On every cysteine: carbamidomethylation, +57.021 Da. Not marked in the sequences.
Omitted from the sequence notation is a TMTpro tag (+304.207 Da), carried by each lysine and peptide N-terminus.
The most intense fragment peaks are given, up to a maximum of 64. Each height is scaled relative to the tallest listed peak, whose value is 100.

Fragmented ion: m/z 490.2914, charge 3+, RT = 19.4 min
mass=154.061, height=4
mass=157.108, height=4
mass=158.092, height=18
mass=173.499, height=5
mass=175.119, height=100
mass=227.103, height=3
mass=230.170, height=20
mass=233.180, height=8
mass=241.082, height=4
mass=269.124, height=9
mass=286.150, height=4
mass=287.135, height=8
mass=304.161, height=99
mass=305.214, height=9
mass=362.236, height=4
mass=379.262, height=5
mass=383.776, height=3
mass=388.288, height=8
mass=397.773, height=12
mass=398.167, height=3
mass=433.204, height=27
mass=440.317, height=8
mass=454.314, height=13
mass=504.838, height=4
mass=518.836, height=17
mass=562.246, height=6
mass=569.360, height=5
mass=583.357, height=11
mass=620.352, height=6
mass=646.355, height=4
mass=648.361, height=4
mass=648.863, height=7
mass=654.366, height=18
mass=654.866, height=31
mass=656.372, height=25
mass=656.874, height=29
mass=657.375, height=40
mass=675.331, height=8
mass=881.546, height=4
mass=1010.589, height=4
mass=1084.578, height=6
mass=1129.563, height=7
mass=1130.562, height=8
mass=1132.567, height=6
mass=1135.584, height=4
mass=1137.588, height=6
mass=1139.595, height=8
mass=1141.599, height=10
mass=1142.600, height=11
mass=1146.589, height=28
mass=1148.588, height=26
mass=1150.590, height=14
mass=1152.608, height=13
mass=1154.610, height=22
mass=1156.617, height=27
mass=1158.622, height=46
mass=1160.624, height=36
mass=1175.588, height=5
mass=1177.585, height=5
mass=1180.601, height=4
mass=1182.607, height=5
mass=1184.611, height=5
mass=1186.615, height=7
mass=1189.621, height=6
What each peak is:
175.119,y1
304.161,y2
433.204,y3
562.246,y4
675.331,y5
362.236,b1
397.773,b2^2+
454.314,b3^2+
518.836,b4^2+
583.357,b5^2+
157.108,y1-H2O
158.092,y1-NH3
286.150,y2-H2O
287.135,y2-NH3
305.214,tag ion
Peptide: GKLEEER
Probability: 0.99
PTMs: only the fixed ones
Calculated mass: 1467.8542 Da
Error: -1.3 ppm
Explained intensity: 37%
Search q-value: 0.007
Measured neutral mass: 1467.852 Da

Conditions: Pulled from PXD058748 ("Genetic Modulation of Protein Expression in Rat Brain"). Sample species: Rattus norvegicus. Recorded for this sample: material: whole brain. Protease for the digest: trypsin. How were the spectra acquired? On Orbitrap Fusion, using HCD.